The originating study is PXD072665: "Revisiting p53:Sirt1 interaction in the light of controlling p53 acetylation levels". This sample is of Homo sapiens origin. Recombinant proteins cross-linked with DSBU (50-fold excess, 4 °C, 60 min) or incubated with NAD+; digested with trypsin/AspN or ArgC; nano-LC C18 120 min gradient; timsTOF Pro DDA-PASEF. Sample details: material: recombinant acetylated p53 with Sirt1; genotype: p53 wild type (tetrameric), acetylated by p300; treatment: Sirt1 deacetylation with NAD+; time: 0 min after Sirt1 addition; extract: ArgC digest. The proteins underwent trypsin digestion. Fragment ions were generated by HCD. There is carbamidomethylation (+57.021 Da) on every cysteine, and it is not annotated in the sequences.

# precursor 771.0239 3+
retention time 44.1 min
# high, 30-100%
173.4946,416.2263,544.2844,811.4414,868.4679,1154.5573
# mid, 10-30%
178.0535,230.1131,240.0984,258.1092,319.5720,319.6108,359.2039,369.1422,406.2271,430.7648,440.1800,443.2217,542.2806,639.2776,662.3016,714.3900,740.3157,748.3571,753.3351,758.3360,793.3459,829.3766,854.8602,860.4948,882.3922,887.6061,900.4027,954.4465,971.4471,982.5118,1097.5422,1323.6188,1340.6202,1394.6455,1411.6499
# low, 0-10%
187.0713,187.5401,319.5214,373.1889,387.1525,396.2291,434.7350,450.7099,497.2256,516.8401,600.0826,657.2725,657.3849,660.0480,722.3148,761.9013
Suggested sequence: EQEAQATAAAGEGDNGPGLQGPSR
Probability correct: 0.99
Close rivals: none
Elemental formula: C92H147N31O39
Calculated monoisotopic mass: 2310.0472 Da
Mass error: +1.1 ppm
Share of listed intensity explained: 67%
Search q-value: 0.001
Protein match: NAD-dependent protein deacetylase sirtuin-1 (SIRT1, Q96EB6)
Organism: Homo sapiens
Specificity: one end was not made by the enzyme
Peaks accounted for:
int. GE: 187.0713
a2: 230.1131
b2-H2O: 240.0984
b2: 258.1092
y3: 359.2039
b3-H2O: 369.1422
b3: 387.1525
y8^2: 406.2271
y4: 416.2263
y9^2: 434.7350
b4-H2O: 440.1800
y5: 544.2844
b6-H2O: 639.2776
y14-NH3^2: 662.3016
y7: 714.3900
b7-H2O: 740.3157
b7: 758.3360
y8: 811.4414
b8: 829.3766
y9: 868.4679
b9-H2O: 882.3922
b9: 900.4027
y21-NH3^2: 954.4465
b10: 971.4471
y10: 982.5118
y11: 1097.5422
y12: 1154.5573
y14-NH3: 1323.6188
y14: 1340.6202
y15-NH3: 1394.6455
y15: 1411.6499